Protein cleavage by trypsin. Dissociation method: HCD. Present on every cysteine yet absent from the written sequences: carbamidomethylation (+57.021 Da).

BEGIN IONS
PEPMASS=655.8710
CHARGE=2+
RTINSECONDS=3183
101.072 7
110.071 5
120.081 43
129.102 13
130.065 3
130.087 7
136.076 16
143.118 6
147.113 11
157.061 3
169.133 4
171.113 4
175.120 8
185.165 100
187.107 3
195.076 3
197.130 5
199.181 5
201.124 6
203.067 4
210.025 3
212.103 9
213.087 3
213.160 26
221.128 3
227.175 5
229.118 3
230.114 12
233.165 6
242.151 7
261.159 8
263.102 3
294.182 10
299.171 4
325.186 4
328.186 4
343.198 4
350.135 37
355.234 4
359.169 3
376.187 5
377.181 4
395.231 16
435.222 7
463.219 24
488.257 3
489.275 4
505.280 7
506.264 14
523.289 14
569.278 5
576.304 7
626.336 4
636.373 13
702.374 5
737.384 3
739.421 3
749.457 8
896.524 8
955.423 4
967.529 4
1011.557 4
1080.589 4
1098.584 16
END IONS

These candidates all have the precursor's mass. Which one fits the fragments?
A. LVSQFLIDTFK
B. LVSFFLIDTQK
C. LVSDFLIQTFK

Option C, LVSDFLIQTFK. Number of matched b and y ions: 6 for A, 4 for B and 10 for C.

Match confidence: 0.99
What each peak is: a2 at 185.17 | immonium F at 120.08 | internal SDF at 350.14 | b2 at 213.16 | internal SDFL at 463.22 | y9 at 1098.58 | y3 at 395.23 | y4-NH3 at 506.26 | y4 at 523.29 | y5 at 636.37 | y1-H2O at 129.10 | internal QT at 230.11 | y1 at 147.11 | y2 at 294.18 | internal QT-H2O at 212.10 | y7 at 896.52 | internal FL at 261.16 | y6 at 749.46 | y4-H2O at 505.28 | immonium Q at 101.07 | internal IQ at 242.15 | y1-NH3 at 130.09 | internal FL-CO at 233.17 | internal LI-CO at 199.18 | internal LI at 227.18 | internal DFL at 376.19 | internal DFLI at 489.28 | internal IQT at 343.20 | internal IQT-H2O at 325.19 | y8 at 1011.56 | internal LIQ at 355.23 | internal SD at 203.07 | internal QTF at 377.18 | internal DF at 263.10 | internal QTF-H2O at 359.17 | internal VS at 187.11